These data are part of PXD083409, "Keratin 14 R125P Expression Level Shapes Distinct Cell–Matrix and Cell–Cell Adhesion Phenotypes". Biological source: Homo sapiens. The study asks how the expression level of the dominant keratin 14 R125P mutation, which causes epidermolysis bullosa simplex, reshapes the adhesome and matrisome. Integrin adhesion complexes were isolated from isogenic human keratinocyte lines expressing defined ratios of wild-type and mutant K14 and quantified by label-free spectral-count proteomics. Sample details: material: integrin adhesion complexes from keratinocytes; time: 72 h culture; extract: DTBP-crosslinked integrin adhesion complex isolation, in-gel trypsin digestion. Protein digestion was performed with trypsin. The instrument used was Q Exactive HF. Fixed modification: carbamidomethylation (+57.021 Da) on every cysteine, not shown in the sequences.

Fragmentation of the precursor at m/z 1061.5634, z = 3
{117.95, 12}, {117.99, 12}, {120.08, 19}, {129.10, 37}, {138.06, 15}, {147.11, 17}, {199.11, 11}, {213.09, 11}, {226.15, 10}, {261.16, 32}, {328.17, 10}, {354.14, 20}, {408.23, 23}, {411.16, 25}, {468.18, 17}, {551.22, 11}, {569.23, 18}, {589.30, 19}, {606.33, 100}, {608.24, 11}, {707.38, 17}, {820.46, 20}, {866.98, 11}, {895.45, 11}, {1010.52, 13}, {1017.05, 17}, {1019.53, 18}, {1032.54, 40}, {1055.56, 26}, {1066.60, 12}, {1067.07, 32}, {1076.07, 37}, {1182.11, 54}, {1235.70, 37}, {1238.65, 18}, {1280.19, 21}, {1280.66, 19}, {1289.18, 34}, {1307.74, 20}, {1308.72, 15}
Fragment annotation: y1 +K (147.11); y2 +N (261.16); y3 +F (408.23); y5 +PT (606.33); y6 +T (707.38); y7 +L (820.46); y9 +PD (1032.54); y18^2 (1017.05); y22^2 (1235.70); b5 (354.14); b6 +G (411.16); b7 +G (468.18); b8 +T (569.23); b19^2 (866.98); b22^2 +MSS (1019.53); b23^2 +L (1076.07); b25^2 +PD (1182.11); b26^2 +L (1238.65); b27^2 +T (1289.18); y1-H2O (129.10); y5-NH3 (589.30); b8-H2O (551.22); b9-H2O (608.24); b22-H2O^2 (1010.52); b23-H2O^2 (1067.07); b27-NH3^2 (1280.66); p-H2O^3 (1055.56); internal TP (199.11); internal PD (213.09); internal PK (226.15); immonium F (120.08)
Assignment: [-17.0265]-QAGGGGGTGSPKLVALRLEMSSLPDLTPTFNK
Est. probability: 0.90
Modifications: cyclisation to pyroglutamate on the N-terminus | Share of listed intensity explained: 86%